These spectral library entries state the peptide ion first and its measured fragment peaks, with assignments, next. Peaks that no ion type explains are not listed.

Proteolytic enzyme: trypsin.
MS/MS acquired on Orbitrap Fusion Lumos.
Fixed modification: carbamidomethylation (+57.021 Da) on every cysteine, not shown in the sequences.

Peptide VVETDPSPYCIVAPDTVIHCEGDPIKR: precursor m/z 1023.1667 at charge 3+
167.081: 3 = int. PS-18
171.149: 22 = a2
175.119: 8 = y1
185.092: 5 = int. PS
199.144: 17 = b2
201.123: 3 = int. TV
213.087: 5 = int. DP
229.118: 4 = int. VE
233.128: 8 = int. PY-28
246.126: 15 = int. CI-28
261.122: 6 = int. PY
274.122: 12 = int. CI
314.134: 5 = int. TDP
328.186: 6 = b3
373.189: 11 = int. CIV
421.153: 27 = int. PYC
496.325: 3 = y4-17
513.349: 100 = y4
534.237: 15 = int. PYCI
633.301: 6 = int. PYCIV
685.397: 5 = y6
704.342: 5 = int. PYCIVA
718.316: 3 = int. PSPYCI
814.440: 6 = y7
974.461: 18 = y8
1111.525: 37 = y9
1224.603: 8 = y10
1424.727: 11 = y12
1636.801: 80 = y14
1707.845: 39 = y15
1806.905: 20 = y16
1919.987: 3 = y17
2080.014: 8 = y18
2524.212: 9 = y22
Confidence: 99%

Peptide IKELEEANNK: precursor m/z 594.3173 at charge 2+
129.102: 100 = y1-18
130.086: 4 = y1-17
147.113: 8 = y1
225.160: 3 = b2-17
240.134: 7 = int. KE-18
242.186: 13 = b2
243.135: 3 = int. EL
258.144: 3 = int. KE
259.092: 4 = int. EE
261.155: 9 = y2
353.218: 4 = b3-18
358.172: 5 = y3-17
371.228: 17 = b3
372.177: 3 = int. ELE
375.198: 11 = y3
429.206: 3 = y4-17
446.235: 16 = y4
557.261: 4 = y5-18
575.277: 22 = y5
686.306: 7 = y6-18
704.319: 25 = y6
800.372: 6 = y7-17
817.402: 42 = y7
928.435: 17 = y8-18
929.423: 15 = y8-17
946.444: 87 = y8
1041.509: 3 = b9
1057.516: 18 = y9-17
1074.538: 68 = y9
Confidence: 99%

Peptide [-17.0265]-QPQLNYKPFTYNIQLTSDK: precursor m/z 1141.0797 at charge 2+
209.092: 5 = b2
214.155: 3 = int. QL-28
228.134: 5 = int. LN
242.150: 4 = int. QL
262.138: 5 = y2
278.115: 6 = int. NY
337.151: 100 = b3
346.175: 6 = int. PFT
349.172: 10 = y3
356.193: 10 = int. QLN
450.226: 27 = y4
519.257: 13 = int. QLNY
545.295: 4 = y5-18
563.302: 12 = y5
564.280: 16 = b5
623.286: 8 = int. PFTYN
674.335: 9 = y6-17
691.357: 11 = y6
727.339: 26 = b6
736.365: 13 = int. PFTYNI
804.442: 8 = y7
838.406: 4 = b7-17
918.490: 4 = y8
1081.554: 5 = y9
1165.558: 4 = y10-17
1182.607: 8 = y10
1183.595: 6 = b10-17
1408.698: 11 = y12-18
1426.713: 35 = y12
1477.707: 10 = b12
1554.818: 4 = y13
1555.830: 5 = y13 iso1
1718.869: 4 = b14
Confidence: 99%